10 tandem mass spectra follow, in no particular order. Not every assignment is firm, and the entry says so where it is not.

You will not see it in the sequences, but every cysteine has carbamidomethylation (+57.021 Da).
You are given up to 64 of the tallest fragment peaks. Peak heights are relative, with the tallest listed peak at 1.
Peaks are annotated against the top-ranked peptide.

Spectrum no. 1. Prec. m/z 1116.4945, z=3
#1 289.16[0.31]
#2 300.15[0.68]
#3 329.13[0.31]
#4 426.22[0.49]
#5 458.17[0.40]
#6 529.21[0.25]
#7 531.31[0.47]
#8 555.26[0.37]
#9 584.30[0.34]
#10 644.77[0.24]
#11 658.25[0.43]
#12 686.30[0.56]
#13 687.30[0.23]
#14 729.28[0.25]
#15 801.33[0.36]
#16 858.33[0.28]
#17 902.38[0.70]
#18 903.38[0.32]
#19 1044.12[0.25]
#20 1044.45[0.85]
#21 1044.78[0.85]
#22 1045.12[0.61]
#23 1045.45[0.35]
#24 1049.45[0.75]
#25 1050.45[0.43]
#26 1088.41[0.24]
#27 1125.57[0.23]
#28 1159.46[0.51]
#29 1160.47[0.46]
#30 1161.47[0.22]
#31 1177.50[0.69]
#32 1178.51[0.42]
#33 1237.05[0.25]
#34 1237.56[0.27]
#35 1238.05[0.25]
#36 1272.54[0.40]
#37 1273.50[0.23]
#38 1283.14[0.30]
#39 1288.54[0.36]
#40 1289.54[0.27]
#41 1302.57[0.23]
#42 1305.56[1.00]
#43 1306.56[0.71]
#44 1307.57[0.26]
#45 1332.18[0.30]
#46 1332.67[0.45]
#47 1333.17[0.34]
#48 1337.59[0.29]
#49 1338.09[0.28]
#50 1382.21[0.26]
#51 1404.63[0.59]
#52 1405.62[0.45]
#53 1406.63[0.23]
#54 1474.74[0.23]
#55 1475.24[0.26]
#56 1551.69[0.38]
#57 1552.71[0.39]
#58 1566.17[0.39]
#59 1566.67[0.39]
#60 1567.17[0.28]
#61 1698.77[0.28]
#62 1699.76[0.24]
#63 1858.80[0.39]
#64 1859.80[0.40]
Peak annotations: no assignments
Leading candidate: no reliable match

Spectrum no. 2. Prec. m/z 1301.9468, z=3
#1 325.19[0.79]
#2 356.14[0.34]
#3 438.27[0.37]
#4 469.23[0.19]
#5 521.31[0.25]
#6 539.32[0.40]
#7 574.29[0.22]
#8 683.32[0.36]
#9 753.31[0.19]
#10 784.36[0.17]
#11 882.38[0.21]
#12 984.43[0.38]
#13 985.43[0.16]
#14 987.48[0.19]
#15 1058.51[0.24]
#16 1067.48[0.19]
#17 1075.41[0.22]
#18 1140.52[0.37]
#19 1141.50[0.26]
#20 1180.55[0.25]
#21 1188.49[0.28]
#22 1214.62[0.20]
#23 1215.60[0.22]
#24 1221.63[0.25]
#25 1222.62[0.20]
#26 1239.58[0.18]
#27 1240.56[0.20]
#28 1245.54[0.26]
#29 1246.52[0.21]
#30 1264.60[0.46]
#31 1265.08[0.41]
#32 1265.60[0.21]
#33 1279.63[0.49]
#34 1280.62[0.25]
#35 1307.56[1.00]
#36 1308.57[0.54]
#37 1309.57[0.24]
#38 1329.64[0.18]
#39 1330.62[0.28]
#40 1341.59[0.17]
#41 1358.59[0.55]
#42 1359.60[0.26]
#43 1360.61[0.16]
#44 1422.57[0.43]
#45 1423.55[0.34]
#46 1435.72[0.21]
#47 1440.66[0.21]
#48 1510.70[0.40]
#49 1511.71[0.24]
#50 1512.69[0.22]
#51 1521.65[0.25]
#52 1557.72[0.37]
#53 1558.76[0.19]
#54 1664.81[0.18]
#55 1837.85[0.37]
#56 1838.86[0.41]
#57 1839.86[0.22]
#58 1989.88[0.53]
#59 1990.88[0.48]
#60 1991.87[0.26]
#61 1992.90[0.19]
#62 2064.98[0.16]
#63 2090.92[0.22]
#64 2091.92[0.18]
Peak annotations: no assignments
Leading candidate: none found

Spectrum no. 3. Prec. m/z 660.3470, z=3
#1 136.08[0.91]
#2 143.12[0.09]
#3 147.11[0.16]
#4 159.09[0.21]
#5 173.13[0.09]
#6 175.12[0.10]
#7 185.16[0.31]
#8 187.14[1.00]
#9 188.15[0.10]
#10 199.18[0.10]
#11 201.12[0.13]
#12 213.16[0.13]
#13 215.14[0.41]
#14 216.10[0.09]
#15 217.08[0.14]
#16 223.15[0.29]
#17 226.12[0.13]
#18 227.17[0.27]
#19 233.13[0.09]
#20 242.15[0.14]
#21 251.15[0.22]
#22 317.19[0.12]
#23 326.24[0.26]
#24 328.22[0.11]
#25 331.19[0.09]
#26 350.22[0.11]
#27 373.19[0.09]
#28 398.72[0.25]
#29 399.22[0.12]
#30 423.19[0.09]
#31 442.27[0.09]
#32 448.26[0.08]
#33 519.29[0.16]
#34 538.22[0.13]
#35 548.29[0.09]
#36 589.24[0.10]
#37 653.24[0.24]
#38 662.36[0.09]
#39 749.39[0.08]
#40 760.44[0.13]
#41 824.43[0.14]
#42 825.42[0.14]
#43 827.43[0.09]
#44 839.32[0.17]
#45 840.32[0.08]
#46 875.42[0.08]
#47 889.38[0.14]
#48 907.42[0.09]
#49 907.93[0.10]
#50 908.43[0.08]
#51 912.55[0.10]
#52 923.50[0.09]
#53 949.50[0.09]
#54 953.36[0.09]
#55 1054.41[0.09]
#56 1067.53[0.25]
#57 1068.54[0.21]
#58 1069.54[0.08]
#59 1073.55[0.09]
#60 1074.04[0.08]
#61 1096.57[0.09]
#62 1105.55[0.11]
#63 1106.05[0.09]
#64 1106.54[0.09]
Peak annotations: no assignments
Leading candidate: no confident match

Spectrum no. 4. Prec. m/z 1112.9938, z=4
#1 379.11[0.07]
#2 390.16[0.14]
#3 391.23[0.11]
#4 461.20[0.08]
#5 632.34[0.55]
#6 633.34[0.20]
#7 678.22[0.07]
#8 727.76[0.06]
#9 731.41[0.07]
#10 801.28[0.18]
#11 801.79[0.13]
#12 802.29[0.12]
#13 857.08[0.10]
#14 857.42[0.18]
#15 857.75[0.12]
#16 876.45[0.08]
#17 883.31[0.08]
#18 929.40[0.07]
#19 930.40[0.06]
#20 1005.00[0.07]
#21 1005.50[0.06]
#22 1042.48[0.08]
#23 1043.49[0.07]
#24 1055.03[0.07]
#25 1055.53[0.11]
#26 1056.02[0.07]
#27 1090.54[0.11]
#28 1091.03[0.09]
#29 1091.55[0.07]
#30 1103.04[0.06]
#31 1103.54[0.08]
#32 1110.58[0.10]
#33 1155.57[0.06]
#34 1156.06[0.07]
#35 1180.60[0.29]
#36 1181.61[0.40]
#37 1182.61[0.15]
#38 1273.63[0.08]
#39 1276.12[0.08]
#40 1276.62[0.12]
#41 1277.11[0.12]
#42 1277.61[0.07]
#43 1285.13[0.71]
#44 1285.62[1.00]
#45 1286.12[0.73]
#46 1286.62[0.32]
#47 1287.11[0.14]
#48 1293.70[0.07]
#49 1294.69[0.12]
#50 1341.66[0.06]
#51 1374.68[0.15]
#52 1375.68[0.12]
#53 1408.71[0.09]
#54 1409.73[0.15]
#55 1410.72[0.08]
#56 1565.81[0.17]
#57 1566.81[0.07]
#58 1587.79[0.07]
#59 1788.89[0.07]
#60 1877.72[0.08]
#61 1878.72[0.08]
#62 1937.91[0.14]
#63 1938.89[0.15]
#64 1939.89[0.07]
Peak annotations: no assignments
Leading candidate: no reliable match

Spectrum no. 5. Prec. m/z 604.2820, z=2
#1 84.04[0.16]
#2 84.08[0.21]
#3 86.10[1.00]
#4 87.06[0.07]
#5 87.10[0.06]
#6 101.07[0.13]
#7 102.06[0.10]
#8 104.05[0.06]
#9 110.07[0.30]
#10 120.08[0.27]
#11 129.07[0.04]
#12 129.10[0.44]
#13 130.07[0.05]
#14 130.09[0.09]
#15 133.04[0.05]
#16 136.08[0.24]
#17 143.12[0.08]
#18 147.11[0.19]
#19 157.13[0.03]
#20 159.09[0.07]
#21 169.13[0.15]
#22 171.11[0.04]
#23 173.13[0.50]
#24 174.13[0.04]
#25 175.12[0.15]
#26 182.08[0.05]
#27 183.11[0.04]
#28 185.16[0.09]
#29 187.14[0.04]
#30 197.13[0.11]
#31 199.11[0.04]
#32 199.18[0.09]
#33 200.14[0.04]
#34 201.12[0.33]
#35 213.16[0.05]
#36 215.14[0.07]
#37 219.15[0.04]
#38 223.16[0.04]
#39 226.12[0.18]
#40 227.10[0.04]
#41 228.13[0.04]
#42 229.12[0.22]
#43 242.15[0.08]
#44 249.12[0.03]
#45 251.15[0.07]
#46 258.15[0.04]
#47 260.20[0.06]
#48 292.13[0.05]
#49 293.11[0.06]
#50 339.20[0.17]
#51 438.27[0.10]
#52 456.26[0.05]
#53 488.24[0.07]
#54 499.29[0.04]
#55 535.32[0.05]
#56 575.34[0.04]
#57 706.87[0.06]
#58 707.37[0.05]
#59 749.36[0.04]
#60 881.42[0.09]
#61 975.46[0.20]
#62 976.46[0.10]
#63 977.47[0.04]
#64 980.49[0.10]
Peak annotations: no assignments
Leading candidate: unknown

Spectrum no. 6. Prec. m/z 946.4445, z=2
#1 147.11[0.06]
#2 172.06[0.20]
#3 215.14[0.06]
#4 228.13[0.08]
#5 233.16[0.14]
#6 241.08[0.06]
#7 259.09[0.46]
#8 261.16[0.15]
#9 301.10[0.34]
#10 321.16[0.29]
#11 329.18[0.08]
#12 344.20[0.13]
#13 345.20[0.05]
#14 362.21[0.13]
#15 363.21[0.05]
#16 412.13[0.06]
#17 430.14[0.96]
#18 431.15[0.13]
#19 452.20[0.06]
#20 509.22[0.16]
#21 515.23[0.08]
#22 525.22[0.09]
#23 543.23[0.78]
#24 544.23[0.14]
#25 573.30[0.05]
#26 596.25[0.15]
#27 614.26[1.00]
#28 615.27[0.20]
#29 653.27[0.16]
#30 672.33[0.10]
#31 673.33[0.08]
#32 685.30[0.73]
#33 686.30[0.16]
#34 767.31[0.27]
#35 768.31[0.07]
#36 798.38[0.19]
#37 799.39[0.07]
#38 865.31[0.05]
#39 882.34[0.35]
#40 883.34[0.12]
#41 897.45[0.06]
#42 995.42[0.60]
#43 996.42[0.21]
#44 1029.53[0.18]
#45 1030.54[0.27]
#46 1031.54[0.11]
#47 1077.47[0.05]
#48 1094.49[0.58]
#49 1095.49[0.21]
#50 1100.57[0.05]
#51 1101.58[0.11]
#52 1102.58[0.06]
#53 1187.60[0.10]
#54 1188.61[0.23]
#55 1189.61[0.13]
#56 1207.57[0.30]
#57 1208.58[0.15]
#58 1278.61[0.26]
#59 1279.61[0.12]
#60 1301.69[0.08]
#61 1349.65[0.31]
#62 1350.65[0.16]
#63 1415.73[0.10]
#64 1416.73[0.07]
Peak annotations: y1 = 147.11 | y9++ = 543.23 | b1 = 172.06 | b2 = 301.10 | y2-NH3 = 259.09 | y5-NH3 = 573.30 | y6-H2O = 685.30 | b3-NH3 = 412.13 | b4-NH3 = 525.22 | y6-H2O isotope = 686.30
Leading candidate: [Acetyl]-EEQIHKS[Phospho]NTINISEK
Posterior probability: 50%
Other possibilities: [Acetyl]-EEQIHKSNT[Phospho]INISEK (20%); EGY[Phospho]NKLNQSLTTTQSK (10%); none of these (20%)

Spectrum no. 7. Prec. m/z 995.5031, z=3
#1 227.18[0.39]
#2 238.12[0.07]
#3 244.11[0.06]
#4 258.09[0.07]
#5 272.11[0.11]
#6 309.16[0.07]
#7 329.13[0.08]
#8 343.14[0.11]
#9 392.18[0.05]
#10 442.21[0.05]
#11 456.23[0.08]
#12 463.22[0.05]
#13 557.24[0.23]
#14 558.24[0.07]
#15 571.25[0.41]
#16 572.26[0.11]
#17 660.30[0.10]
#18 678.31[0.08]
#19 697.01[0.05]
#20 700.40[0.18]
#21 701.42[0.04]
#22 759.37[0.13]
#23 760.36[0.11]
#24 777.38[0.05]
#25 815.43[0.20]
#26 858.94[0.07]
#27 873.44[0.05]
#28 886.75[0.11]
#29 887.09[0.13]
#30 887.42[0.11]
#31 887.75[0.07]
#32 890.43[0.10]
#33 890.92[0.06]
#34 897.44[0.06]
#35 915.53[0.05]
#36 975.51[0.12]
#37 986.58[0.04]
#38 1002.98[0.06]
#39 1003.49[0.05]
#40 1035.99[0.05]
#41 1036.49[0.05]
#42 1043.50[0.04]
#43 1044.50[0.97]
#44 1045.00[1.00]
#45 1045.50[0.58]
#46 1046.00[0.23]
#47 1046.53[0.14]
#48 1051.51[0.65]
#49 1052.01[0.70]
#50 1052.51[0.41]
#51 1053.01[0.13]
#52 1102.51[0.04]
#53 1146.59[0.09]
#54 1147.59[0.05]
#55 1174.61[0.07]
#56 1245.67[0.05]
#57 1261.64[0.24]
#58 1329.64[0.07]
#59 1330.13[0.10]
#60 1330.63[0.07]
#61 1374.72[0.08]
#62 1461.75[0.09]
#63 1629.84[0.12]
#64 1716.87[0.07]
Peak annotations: no assignments
Leading candidate: no peptide assigned

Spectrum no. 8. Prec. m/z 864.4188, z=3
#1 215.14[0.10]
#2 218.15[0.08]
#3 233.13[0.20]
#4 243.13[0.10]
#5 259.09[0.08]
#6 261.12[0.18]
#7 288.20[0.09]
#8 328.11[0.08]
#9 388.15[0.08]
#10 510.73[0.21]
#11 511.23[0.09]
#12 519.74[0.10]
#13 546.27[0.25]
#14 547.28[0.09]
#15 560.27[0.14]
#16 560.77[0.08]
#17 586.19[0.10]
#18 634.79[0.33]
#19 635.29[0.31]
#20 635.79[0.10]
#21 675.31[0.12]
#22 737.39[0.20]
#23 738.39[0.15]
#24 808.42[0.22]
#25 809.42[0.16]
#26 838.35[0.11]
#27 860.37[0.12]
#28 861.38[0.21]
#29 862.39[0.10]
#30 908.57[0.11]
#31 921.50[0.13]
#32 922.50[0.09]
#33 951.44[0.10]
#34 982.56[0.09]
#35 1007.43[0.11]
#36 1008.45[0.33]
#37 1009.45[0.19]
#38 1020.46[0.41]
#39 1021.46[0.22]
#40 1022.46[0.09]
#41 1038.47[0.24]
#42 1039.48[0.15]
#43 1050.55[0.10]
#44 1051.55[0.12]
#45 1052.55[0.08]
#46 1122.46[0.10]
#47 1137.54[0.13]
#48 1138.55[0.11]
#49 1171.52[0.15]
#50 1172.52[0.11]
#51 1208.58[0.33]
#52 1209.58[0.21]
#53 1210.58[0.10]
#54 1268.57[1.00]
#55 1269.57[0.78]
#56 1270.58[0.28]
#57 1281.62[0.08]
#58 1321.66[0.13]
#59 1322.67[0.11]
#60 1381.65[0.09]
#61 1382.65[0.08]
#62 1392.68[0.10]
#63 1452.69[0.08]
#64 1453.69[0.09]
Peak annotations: no assignments
Leading candidate: no confident match

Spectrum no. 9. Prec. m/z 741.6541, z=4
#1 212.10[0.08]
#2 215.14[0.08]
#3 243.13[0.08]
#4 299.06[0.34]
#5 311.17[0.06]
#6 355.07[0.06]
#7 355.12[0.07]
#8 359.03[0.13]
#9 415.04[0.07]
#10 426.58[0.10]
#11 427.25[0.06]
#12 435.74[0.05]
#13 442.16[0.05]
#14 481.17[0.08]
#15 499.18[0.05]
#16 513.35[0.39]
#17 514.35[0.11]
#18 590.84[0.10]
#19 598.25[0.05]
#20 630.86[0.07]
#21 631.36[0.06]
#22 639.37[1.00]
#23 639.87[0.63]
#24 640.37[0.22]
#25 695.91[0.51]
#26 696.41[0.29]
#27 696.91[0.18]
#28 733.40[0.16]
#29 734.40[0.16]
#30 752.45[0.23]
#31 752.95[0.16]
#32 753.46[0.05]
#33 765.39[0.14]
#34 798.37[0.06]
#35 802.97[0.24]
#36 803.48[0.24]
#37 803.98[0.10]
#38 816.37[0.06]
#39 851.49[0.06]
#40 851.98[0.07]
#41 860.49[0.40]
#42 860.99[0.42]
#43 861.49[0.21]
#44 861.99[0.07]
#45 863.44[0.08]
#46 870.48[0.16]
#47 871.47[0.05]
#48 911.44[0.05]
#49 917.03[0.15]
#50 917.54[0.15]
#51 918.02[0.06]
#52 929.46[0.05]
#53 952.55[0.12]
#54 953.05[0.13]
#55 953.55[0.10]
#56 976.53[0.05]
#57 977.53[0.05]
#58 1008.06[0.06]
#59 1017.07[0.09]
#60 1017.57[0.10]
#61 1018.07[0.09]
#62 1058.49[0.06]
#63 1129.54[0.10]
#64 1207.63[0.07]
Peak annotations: no assignments
Leading candidate: unidentified

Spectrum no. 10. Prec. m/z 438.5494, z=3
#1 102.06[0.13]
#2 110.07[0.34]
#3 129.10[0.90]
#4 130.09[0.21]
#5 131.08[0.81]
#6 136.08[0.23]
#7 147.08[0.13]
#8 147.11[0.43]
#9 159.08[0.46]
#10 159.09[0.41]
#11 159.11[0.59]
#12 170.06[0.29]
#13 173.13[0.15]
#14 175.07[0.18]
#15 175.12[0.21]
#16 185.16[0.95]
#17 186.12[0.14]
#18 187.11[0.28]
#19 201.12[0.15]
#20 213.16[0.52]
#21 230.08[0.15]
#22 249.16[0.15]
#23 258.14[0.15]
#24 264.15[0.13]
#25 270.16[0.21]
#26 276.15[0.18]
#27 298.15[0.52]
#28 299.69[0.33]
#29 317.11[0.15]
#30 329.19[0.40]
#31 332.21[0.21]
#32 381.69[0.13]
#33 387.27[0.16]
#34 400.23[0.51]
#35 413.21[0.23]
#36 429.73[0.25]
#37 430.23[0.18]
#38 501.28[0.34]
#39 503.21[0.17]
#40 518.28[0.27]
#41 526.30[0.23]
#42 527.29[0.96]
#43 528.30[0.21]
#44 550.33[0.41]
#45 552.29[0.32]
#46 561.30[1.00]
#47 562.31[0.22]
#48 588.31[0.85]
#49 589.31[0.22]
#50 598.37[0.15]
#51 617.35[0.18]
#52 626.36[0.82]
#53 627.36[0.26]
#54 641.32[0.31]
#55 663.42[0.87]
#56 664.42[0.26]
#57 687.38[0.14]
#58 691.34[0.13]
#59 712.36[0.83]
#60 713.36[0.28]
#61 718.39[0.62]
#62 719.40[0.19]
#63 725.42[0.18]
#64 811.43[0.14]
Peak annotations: y1 = 147.11 | y2 = 276.15 | y3 = 413.21 | y4 = 526.30 | y5 = 641.32 | y6 = 712.36 | y7 = 811.43 | b2 = 187.11 | b5 = 503.21 | y1-H2O = 129.10 | y2-H2O = 258.14 | a2 = 159.11 | imm. H = 110.07 | y6 isotope = 713.36
Leading candidate: VSSDNVADLHEK
Posterior probability: 90%
Mods: none; Order not fixed by the main ion series: V1-S2, S3-N5

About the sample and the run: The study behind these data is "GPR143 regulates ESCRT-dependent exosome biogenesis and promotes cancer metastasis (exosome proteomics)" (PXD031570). Taxon: Homo sapiens. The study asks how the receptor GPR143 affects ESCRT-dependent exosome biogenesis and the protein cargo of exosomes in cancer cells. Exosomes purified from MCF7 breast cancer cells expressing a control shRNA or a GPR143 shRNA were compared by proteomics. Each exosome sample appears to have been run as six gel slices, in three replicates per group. Instrument for these spectra: Q Exactive. Low-resolution MS/MS; allow 0.5 m/z on fragment masses.